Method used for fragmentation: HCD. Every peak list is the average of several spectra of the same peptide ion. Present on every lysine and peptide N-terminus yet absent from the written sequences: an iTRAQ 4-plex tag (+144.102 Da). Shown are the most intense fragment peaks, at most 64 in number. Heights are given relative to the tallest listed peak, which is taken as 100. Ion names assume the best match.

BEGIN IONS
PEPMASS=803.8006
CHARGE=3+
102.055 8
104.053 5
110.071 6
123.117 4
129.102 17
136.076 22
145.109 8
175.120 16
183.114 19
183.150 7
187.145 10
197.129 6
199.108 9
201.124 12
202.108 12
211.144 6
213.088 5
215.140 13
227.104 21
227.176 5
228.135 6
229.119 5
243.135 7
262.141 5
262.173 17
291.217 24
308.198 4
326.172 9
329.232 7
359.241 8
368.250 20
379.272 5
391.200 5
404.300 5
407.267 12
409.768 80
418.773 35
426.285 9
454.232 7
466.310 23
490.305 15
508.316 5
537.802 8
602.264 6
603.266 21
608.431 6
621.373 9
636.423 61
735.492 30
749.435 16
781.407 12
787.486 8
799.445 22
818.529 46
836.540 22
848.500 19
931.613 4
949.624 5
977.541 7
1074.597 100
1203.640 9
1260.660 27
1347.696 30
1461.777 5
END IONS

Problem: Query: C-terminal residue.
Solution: That is arginine (R).

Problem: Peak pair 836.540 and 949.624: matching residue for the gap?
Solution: Taking the difference yields 113.084, in agreement with leucine or isoleucine (L/I), residue mass 113.084.

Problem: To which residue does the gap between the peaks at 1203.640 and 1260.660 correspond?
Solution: A gap of 57.020 fits glycine (G), residue mass 57.021.

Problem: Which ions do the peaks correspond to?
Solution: y9 1074.597; b5 636.423; b7-H2O 818.529; b6 735.492; y12 1347.696; y11 1260.660; Y immonium 136.076; b7 836.540; int EP 227.104; int VT-H2O 183.114; y7 848.500; y6 749.435; y1 175.120; int TL 215.140; int PPLV 407.267; int VT 201.124; int TL-CO 187.145; b3 426.285; y5 621.373; int EP-CO 199.108; int PEV 326.172; y10 1203.640; E immonium 102.055; y9^2+ 537.802; y3 359.241; whole tag 145.109; y8 977.541; int PEVQ 454.232; b2 329.232; int PL-CO 183.150; a5 608.431; int PL 211.144; int VQ 228.135; int TL-H2O 197.129; int EV 229.119; int PPLVT 508.316; int VQY 391.200; int LL 227.176; b8 949.624; int PPL 308.198; b8-H2O 931.613

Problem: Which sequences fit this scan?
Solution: LAPPLVTLLSGEPEVQYVALR (0.99)